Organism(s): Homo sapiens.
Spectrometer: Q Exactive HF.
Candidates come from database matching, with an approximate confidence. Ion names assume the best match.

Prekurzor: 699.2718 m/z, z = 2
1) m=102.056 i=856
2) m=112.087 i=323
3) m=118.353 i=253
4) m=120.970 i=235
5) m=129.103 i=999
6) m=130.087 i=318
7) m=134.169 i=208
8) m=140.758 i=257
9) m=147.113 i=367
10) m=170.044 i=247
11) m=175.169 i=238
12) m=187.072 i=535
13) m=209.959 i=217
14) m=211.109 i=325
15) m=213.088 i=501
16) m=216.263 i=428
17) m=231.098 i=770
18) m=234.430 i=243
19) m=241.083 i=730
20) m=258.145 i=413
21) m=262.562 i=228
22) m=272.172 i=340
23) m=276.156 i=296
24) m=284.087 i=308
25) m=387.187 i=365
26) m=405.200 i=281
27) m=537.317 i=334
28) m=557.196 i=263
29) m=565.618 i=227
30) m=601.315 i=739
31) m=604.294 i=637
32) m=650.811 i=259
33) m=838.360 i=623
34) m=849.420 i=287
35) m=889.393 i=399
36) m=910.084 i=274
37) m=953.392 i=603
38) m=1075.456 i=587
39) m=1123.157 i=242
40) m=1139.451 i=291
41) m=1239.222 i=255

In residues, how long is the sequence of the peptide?
It contains 12 residues.

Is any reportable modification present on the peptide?
Yes. On the peptide: oxidation on M7.

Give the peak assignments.
147.113,y1
276.156,y2
405.200,y3
604.294,y5
838.360,y7
953.392,y8
1139.451,y10
129.103,y1-18
130.087,y1-17
258.145,y2-18
387.187,y3-18
889.393,y8-64
1075.456,y10-64
241.083,b2-18
102.056,a1
231.098,a2
187.072,int. EG

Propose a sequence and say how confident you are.
EEGEDSM[Oxidation]AQEEK, 99%

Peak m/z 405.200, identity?
Peak m/z 405.200 -> y3: the last 3 residues (EEK), charge 1+.

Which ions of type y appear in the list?
y1, y2, y3, y5, y7, y8 and y10.

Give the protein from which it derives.
WD repeat-containing protein 55 (WDR55, Q9H6Y2), residues 364 to 375.

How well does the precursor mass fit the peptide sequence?
Referenced to the computed m/z of 699.2723, the error is -0.7 ppm.